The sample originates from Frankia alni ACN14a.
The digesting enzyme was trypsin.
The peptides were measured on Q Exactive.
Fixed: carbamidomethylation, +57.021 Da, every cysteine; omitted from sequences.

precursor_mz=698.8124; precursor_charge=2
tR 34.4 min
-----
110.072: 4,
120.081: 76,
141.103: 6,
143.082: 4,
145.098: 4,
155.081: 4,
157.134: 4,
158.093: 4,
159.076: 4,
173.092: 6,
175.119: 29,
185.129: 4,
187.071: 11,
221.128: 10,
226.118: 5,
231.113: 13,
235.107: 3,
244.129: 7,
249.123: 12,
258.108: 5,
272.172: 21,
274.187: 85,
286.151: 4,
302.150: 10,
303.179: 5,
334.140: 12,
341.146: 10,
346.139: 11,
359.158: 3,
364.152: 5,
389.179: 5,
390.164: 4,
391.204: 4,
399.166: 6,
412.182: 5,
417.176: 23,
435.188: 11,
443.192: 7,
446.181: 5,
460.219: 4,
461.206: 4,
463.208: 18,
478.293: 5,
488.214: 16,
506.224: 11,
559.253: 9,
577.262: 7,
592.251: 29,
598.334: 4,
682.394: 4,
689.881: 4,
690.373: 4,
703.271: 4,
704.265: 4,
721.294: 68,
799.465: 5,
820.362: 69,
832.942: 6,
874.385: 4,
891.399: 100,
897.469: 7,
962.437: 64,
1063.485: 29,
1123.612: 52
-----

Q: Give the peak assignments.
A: [(175.119, "y1 +R"), (303.179, "y2 +Q"), (463.208, "y3 +C"), (592.251, "y4 +E"), (721.294, "y5 +E"), (820.362, "y6 +V"), (891.399, "y7 +A"), (962.437, "y8 +A"), (1063.485, "y9 +T"), (187.071, "b2 +AD"), (334.140, "b3 +F"), (435.188, "b4 +T"), (506.224, "b5 +A"), (577.262, "b6 +A"), (158.093, "y1-NH3"), (286.151, "y2-NH3"), (446.181, "y3-NH3"), (704.265, "y5-NH3"), (417.176, "b4-H2O"), (488.214, "b5-H2O"), (559.253, "b6-H2O"), (159.076, "a2"), (143.082, "internal AA"), (145.098, "internal TA-CO"), (155.081, "internal TA-H2O"), (173.092, "internal TA"), (221.128, "internal FT-CO"), (226.118, "internal TAA-H2O"), (231.113, "internal FT-H2O"), (244.129, "internal TAA"), (249.123, "internal FT"), (346.139, "internal DFT-H2O"), (364.152, "internal DFT"), (120.081, "immonium F")]

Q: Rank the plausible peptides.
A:
#1 ADFTAAVEECQR, 0.99

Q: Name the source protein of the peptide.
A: Elongation factor G (FRAAL2131, Q0RNV6), residues 129 to 140.

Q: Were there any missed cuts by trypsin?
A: None present.